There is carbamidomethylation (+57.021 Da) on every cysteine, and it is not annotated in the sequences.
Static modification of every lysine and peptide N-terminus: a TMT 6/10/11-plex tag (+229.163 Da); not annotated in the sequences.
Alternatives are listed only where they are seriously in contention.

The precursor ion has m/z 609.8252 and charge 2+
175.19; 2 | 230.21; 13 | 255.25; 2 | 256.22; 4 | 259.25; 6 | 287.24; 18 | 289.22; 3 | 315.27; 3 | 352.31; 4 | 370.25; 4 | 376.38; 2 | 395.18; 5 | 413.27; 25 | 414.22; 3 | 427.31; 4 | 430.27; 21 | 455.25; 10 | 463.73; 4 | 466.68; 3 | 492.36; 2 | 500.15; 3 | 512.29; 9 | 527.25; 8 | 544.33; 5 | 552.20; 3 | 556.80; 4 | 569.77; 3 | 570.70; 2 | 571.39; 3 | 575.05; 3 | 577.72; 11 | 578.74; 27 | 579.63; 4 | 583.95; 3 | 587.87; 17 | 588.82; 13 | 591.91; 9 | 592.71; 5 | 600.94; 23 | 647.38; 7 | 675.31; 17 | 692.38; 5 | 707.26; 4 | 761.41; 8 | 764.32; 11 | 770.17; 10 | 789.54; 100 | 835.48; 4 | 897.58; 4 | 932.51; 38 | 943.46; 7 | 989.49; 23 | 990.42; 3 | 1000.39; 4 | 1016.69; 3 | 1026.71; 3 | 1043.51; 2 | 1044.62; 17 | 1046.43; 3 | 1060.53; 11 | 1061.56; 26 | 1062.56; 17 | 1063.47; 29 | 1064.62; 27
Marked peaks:
175.19 y1
287.24 b1
315.27 y3-H2O
413.27 y4-NH3
414.22 y4-NH3 isotope
427.31 a3
430.27 y4
455.25 b3
512.29 b4
527.25 y5-NH3
544.33 y5
600.94 precursor-H2O 2+
647.38 a5
675.31 b5
707.26 y6
761.41 a6
764.32 y7
789.54 b6
835.48 y8
932.51 y9
943.46 b8
1044.62 b9
Peptide: GPAGYNPGTR
Confidence: 99%
Molecular formula: C50[13C]4H84N15[15N]O16; Explained intensity: 51%; Bond coverage: 8 of 9; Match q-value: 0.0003; Protein: Microtubule-associated protein RP/EB family member 1C (PAPYR_1325, A0ABQ8USN1); Observed mass: 1217.636 Da; Order not shown by the fragments: P7-G8

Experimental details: Sample organism: Paratrimastix pyriformis. For digestion, trypsin was used. Acquisition details: instrument Orbitrap Fusion, fragmentation CID. Expect fragment mass errors of up to 0.5 m/z.